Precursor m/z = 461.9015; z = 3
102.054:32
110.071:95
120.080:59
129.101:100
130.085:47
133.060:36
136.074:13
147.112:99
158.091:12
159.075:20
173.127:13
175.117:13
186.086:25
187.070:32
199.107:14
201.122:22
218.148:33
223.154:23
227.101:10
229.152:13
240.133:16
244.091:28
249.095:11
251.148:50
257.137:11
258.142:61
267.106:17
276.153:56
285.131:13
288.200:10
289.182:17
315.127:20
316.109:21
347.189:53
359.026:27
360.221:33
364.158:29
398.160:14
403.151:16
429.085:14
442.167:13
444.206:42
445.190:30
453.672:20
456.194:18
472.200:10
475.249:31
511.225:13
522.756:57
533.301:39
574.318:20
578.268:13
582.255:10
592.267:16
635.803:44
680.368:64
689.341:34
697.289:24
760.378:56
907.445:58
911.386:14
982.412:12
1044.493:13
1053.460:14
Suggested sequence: IPEHFADVDAAAK (0.99)
Mods: none; Chemical formula: C62H94N16O20; Mass error: -0.3 ppm; Intensity explained: 48%; Bonds covered: 11 of 12; Measured neutral mass: 1382.683 Da
Fragment ions: y1-H2O = 129.101, y1 = 147.112, imm(H) = 110.071, imm(F) = 120.080, y9 = 907.445, y10^2 = 522.756, y8 = 760.378, y1-NH3 = 130.085, y12^2 = 635.803, y7 = 689.341, y2 = 218.148, y4 = 360.221, imm(E) = 102.054, y5 = 475.249, internal PEH = 364.158, internal PEHFAD = 697.289, y2-NH3 = 201.122, y6 = 574.318, y3 = 289.182, y11-H2O^2 = 578.268, internal PEHF = 511.225

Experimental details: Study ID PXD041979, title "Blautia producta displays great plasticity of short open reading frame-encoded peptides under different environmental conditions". This one is from Blautia producta ATCC 27340 = DSM 2950. Sample details: strain: DSM 2950; genome: CP039126; material: cells; time: exponential phase; medium: YCFA; extract: low-molecular-weight fraction, basic depletion (ACN/TEAB). Cleavage enzyme: trypsin. The peptide ions were fragmented by HCD.